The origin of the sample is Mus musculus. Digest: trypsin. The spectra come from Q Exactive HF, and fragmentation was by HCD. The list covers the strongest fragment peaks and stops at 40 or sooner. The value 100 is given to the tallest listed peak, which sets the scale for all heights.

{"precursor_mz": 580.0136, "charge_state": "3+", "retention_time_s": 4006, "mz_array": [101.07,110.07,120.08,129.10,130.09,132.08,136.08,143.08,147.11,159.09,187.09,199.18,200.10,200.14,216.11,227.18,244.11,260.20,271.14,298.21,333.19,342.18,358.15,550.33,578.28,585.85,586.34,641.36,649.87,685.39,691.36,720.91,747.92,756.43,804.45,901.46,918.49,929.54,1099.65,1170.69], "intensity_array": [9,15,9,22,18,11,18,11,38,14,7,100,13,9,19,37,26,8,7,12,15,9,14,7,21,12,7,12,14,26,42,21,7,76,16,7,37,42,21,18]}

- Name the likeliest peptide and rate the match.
  LIAAAQAGLPVRTESIK (0.99)

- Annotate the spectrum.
  199.18 → a2
756.43 → y15(2+)
929.54 → y8
147.11 → y1
227.18 → b2
685.39 → y13(2+)
129.10 → y1-18
1099.65 → y10
720.91 → y14(2+)
130.09 → y1-17
1170.69 → y11
649.87 → y12(2+)
200.10 → int(AQ)
298.21 → b3
585.85 → y11(2+)
641.36 → y12-17(2+)
143.08 → int(AA)
101.07 → imm(Q)
342.18 → int(AAAQ)
260.20 → y2
271.14 → int(AAQ)
550.33 → y10(2+)
747.92 → y15-17(2+)